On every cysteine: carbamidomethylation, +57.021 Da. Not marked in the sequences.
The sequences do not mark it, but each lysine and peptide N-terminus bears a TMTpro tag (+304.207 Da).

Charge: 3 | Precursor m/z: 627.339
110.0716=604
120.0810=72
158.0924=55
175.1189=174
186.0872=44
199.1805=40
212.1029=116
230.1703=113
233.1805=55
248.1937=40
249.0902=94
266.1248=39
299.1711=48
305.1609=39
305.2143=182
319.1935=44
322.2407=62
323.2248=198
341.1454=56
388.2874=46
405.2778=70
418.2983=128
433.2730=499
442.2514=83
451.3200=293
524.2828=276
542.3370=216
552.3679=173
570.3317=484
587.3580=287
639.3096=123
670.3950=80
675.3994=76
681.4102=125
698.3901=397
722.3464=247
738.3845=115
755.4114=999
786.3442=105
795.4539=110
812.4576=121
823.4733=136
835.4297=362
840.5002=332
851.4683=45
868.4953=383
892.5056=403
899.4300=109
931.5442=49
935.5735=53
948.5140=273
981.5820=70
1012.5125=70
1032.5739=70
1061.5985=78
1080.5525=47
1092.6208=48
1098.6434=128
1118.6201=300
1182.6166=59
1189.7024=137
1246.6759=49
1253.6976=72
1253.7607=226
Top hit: QHQGLLLM[+15.9949]DTTFR
Estimated probability: 99%
Intensity explained: 66%
Bonds covered: 10 of 12
Measured neutral mass: 1878.995 Da
Order taken from the database: T10-F12
Peaks accounted for: 110.0716 immonium H, 120.0810 immonium F, 158.0924 y1-NH3, 175.1189 y1, 186.0872 int. QG, 266.1248 int. HQ, 299.1711 int. QGL, 305.1609 y2-NH3, 305.2143 cleaved tag, 405.2778 a1, 433.2730 b1, 524.2828 y4, 542.3370 a2, 570.3317 b2, 639.3096 y5, 670.3950 a3, 698.3901 b3, 722.3464 y6-CH4SO, 738.3845 b4-NH3, 755.4114 b4, 786.3442 y6, 835.4297 y7-CH4SO, 840.5002 a5, 851.4683 b5-NH3, 868.4953 b5, 899.4300 y7, 948.5140 y8-CH4SO, 981.5820 b6, 1012.5125 y8, 1061.5985 y9-CH4SO, 1118.6201 y10-CH4SO, 1182.6166 y10, 1246.6759 y11-CH4SO

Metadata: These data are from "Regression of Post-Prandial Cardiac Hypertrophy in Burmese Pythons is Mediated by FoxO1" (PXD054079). Organism of origin: Python bivittatus. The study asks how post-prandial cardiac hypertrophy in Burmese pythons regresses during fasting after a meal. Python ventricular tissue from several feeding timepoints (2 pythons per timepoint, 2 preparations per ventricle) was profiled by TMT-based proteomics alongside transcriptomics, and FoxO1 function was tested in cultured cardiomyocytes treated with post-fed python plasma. Experimental condition: material: heart ventricle tissue; mixed: pooled feeding timepoints (TMT multiplex). Cleavage enzyme: trypsin. MS/MS acquired on Q Exactive HF-X. The peak lists were processed by MaxQuant, which moves fragments of known charge to their 1+ m/z.